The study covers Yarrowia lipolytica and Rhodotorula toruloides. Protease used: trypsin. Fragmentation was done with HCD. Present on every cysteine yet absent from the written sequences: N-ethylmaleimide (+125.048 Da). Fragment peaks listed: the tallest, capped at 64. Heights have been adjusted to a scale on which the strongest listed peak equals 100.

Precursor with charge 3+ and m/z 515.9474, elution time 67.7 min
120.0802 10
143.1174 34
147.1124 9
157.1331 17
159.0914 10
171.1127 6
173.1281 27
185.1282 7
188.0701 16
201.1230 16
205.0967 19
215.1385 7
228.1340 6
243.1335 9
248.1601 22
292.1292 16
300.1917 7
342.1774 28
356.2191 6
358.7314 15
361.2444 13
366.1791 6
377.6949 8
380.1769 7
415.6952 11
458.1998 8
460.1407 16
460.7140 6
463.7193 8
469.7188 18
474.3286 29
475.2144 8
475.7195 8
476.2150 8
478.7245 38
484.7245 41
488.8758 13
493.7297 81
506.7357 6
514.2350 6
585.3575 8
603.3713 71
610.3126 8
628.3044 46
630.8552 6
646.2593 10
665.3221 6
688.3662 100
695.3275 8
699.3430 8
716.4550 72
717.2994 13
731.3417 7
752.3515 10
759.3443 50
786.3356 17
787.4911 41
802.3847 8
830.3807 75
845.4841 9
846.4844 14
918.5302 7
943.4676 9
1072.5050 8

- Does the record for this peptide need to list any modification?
  No, none.

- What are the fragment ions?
  147.1124  y1 +K
248.1601  y2 +T
361.2444  y3 +L
474.3286  y4 +L
603.3713  y5 +E
716.4550  y6 +L
358.7314  y6(2+)
787.4911  y7 +A
918.5302  y8 +M
630.8552  y11(2+) +RGE
688.3662  y12(2+) +D
171.1127  b2 +GI
628.3044  b6
759.3443  b7 +M
380.1769  b7(2+)
830.3807  b8 +A
415.6952  b8(2+)
943.4676  b9 +L
1072.5050  b10 +E
585.3575  y5-18
463.7193  b9-17(2+)
143.1174  a2
802.3847  a8
157.1331  AL-28 internal
185.1282  AL internal
215.1385  LT internal
243.1335  LE internal
356.2191  LEL internal
458.1998  DRGE internal

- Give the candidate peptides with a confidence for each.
  GIDRGEMALELLTK (99%)

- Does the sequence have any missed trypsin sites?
  Yes; the enzyme missed 1, after R4.

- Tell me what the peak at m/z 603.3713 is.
  Peak at m/z 603.3713, assigned y5: the last 5 residues (ELLTK), charge 1+.